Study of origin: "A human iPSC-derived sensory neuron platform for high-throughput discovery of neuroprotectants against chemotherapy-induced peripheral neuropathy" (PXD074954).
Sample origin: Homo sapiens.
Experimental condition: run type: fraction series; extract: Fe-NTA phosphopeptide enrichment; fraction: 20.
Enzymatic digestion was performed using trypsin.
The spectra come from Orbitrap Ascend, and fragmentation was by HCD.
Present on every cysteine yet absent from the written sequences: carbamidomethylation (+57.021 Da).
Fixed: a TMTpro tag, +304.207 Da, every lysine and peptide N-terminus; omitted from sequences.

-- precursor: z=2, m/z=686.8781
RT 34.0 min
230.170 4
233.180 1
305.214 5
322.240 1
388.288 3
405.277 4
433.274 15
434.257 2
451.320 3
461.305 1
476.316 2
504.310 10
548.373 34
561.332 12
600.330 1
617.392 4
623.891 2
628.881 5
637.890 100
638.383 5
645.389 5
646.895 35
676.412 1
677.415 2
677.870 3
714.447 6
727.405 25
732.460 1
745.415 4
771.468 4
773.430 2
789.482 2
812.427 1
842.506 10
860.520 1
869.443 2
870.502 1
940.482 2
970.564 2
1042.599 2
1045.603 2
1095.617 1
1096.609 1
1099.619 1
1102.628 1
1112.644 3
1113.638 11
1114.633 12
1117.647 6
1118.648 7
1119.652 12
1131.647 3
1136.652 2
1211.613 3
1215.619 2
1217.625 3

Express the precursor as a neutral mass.
1371.742 Da, from (m/z − 1.00728) × 2.

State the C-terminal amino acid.
Lysine, i.e. K.

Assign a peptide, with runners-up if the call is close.
QAGPS[Phospho]PK
Estimated confidence: confident, 99%

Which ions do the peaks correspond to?
305.214 whole tag | 405.277 a1 | 433.274 b1 | 451.320 y1 | 476.316 a2 | 504.310 b2 | 548.373 y2 | 561.332 b3 | 617.392 y3-H3PO4 | 637.890 p-H3PO4++ | 677.870 p-H2O++ | 714.447 y4-H3PO4 | 727.405 b5-H3PO4 | 771.468 y5-H3PO4 | 812.427 y4 | 842.506 y6-H3PO4 | 869.443 y5 | 940.482 y6

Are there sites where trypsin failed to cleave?
None present.

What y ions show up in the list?
y1, y2, y4, y5 and y6.

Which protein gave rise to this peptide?
Protein dispatched homolog 2 (DISP2, A7MBM2), residues 1239 to 1245.